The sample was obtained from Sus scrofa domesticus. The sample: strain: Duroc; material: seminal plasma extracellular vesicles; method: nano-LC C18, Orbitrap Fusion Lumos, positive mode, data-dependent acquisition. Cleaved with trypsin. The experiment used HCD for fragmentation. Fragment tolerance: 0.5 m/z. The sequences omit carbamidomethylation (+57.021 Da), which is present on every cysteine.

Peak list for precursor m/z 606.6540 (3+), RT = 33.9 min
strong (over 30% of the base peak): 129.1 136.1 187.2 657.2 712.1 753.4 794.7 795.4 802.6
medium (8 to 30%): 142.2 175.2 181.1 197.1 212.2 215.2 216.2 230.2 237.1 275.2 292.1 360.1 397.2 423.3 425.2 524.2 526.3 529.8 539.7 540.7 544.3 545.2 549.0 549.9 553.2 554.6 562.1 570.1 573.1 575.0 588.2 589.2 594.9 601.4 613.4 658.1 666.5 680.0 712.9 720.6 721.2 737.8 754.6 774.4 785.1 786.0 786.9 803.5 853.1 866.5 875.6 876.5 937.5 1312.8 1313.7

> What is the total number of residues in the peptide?
It contains 16 residues.

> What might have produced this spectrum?
LTYQSSSNALSIKYSR - very high, 99%

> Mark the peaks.
y1 (175.2), y3 (425.2), y4 (553.2), y5 (666.5), y6 (753.4), y7 (866.5), y8 (937.5), y9^2 (526.3), y10^2 (570.1), y11^2 (613.4), y12 (1312.8), y12^2 (657.2), y13^2 (721.2), y14^2 (802.6), y15^2 (853.1), b2 (215.2), y13-H2O^2 (712.1), b2-H2O (197.1), b3-H2O (360.1), a2 (187.2), Y immonium (136.1), y6+i (754.6), y12+i (1313.7)

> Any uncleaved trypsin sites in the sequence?
Cleavage was missed after K13, for a total of 1.

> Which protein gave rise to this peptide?
Carbohydrate-binding protein AQN-1 (P26322), residues 79 to 94; number of other genes with the same peptide: 5.